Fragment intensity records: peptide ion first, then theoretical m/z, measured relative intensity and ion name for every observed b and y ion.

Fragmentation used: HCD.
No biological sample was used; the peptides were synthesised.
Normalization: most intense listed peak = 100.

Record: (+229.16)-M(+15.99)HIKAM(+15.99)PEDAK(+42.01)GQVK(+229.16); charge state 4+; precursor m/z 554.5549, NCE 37
#1 238.176|1 y2(2+)
#2 302.205|2 y3(2+)
#3 376.276|100 y1
#4 378.225|4 b4(2+)
#5 413.744|9 b5(2+)
#6 415.768|2 y5(2+)
#7 475.344|65 y2
#8 487.262|20 b6(2+)
#9 519.265|2 b11(3+)
#10 538.272|1 b12(3+)
#11 600.309|4 b8(2+)
#12 603.403|11 y3
#13 657.823|14 b9(2+)
#14 660.424|38 y4
#15 693.341|18 b10(2+)
#16 695.366|1 y10(2+)
#17 755.444|3 b4
#18 778.394|4 b11(2+)
#19 806.905|2 b12(2+)
#20 826.481|3 b5
#21 973.516|6 b6

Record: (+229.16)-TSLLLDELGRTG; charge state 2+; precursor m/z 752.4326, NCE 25
#1 177.087|5 y2
#2 331.218|21 b1
#3 390.210|6 y4
#4 418.250|7 b2
#5 503.294|39 y5
#6 531.334|16 b3
#7 632.336|100 y6
#8 644.418|21 b4
#9 664.393|53 b10(2+)
#10 714.917|21 b11(2+)
#11 747.363|11 y7
#12 757.502|20 b5
#13 860.447|17 y8
#14 872.529|90 b6
#15 973.531|12 y9
#16 1001.572|24 b7
#17 1114.656|4 b8
#18 1173.647|12 y11

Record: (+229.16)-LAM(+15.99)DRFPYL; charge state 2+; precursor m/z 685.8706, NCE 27
#1 295.165|17 y2
#2 343.254|43 b1
#3 392.218|48 y3
#4 414.291|17 b2
#5 416.731|39 b5(2+)
#6 490.265|39 b6(2+)
#7 538.792|9 b7(2+)
#8 539.286|22 y4
#9 561.327|17 b3
#10 620.323|70 b8(2+)
#11 676.354|100 b4
#12 695.388|83 y5
#13 810.414|9 y6
#14 832.455|9 b5
#15 1028.487|22 y8

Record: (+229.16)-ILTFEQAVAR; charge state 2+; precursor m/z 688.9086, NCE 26
#1 175.119|48 y1
#2 246.156|7 y2
#3 343.254|100 b1
#4 345.224|4 y3
#5 416.262|5 y4
#6 456.338|53 b2
#7 544.320|48 y5
#8 557.386|21 b3
#9 673.363|8 y6
#10 704.454|13 b4
#11 820.431|22 y7
#12 833.497|42 b5
#13 921.479|46 y8
#14 961.556|13 b6
#15 1032.593|22 b7
#16 1034.563|89 y9
#17 1131.661|20 b8
#18 1202.698|23 b9

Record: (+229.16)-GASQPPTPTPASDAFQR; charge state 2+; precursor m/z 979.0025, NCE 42
#1 175.119|46 y1
#2 287.192|42 b1
#3 303.178|8 y2
#4 358.229|59 b2
#5 445.261|91 b3
#6 450.246|11 y3
#7 521.283|100 y4
#8 573.319|95 b4
#9 636.310|5 y5
#10 670.372|6 b5
#11 692.846|3 y13(2+)
#12 723.342|7 y6
#13 794.379|4 y7
#14 868.473|8 b7
#15 891.432|23 y8
#16 992.480|4 y9
#17 1089.532|16 y10
#18 1287.633|5 y12
#19 1384.686|10 y13

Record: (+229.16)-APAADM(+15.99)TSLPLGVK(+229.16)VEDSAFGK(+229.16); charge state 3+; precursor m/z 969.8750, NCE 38
#1 301.207|100 b1
#2 376.276|15 y1
#3 398.260|5 b2
#4 433.297|23 y2
#5 469.297|15 b3
#6 540.334|12 b4
#7 580.366|14 y3
#8 651.403|6 y4
#9 655.361|31 b5
#10 719.919|10 y9(2+)
#11 738.435|36 y5
#12 769.453|4 y10(2+)
#13 797.964|13 y11(2+)
#14 802.397|1 b6
#15 853.462|7 y6
#16 903.032|40 y13(2+)
#17 914.026|1 b14(2+)
#18 959.574|6 y14(2+)
#19 982.504|10 y7
#20 990.476|3 b8
#21 1003.090|12 y15(2+)
#22 1053.614|11 y16(2+)
#23 1081.573|9 y8
#24 1103.560|3 b9
#25 1304.209|1 y21(2+)
#26 1438.831|4 y9
#27 1594.921|2 y11
#28 1805.057|1 y13

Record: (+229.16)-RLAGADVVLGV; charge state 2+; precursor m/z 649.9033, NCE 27
#1 118.086|2 y1
#2 175.108|8 y2
#3 288.192|16 y3
#4 386.271|1 b1
#5 387.260|2 y4
#6 407.243|37 b6(2+)
#7 456.777|18 b7(2+)
#8 486.329|2 y5
#9 506.311|71 b8(2+)
#10 562.853|100 b9(2+)
#11 591.364|39 b10(2+)
#12 627.414|1 b4
#13 813.478|6 b6
#14 912.546|7 b7
#15 913.535|3 y10
#16 1011.615|21 b8
#17 1124.699|4 b9

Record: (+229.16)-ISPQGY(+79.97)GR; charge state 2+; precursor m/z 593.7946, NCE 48
#1 175.119|87 y1
#2 232.140|23 y2
#3 343.254|82 b1
#4 379.155|3 y6(2+)
#5 430.286|100 b2
#6 475.170|7 y3
#7 527.339|3 b3
#8 532.192|33 y4
#9 655.398|17 b4
#10 712.419|23 b5
#11 757.303|37 y6
#12 844.335|24 y7

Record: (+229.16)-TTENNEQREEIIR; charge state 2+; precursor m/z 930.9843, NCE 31
#1 175.119|100 y1
#2 288.203|9 y2
#3 331.218|14 b1
#4 401.287|45 y3
#5 432.266|4 b2
#6 530.330|37 y4
#7 561.308|31 b3
#8 650.834|53 y10(2+)
#9 659.372|14 y5
#10 675.351|7 b4
#11 715.355|6 y11(2+)
#12 730.844|16 b10(2+)
#13 765.879|12 y12(2+)
#14 787.386|24 b11(2+)
#15 789.394|11 b5
#16 815.473|4 y6
#17 843.928|51 b12(2+)
#18 918.437|49 b6
#19 943.532|36 y7
#20 1046.495|9 b7
#21 1072.575|7 y8
#22 1186.617|6 y9
#23 1202.596|9 b8
#24 1300.660|25 y10
#25 1331.639|20 b9
#26 1460.682|32 b10
#27 1573.766|6 b11
#28 1686.850|43 b12

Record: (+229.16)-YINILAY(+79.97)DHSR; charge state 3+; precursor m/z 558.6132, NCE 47
#1 175.119|23 y1
#2 200.109|2 y3(2+)
#3 257.622|1 y4(2+)
#4 262.151|15 y2
#5 379.137|2 y5(2+)
#6 393.234|73 b1
#7 399.210|45 y3
#8 414.655|1 y6(2+)
#9 506.318|57 b2
#10 514.237|6 y4
#11 620.361|100 b3
#12 733.445|12 b4
#13 757.266|5 y5
#14 828.304|16 y6
#15 941.388|5 y7

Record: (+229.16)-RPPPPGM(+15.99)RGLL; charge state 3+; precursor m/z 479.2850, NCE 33
#1 132.102|51 y1
#2 193.639|23 b1(2+)
#3 242.166|6 b2(2+)
#4 245.186|13 y2
#5 290.692|42 b3(2+)
#6 339.218|100 b4(2+)
#7 380.213|3 y7(2+)
#8 386.271|48 b1
#9 387.745|10 b5(2+)
#10 416.256|24 b6(2+)
#11 428.739|17 y8(2+)
#12 477.266|21 y9(2+)
#13 489.773|9 b7(2+)
#14 525.792|22 y10(2+)
#15 662.365|14 y6
#16 759.418|55 y7
#17 856.471|15 y8
#18 1050.576|5 y10

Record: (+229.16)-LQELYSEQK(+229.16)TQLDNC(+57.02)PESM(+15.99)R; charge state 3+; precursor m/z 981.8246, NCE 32
#1 175.119|18 y1
#2 343.254|36 b1
#3 409.186|9 y3
#4 471.313|18 b2
#5 600.355|27 b3
#6 713.440|18 b4
#7 789.451|36 b9(2+)
#8 839.974|9 b10(2+)
#9 876.503|9 b5
#10 904.004|27 b11(2+)
#11 909.355|36 y7
#12 1018.059|100 b13(2+)
#13 1092.578|9 b7
#14 1268.144|9 b17(2+)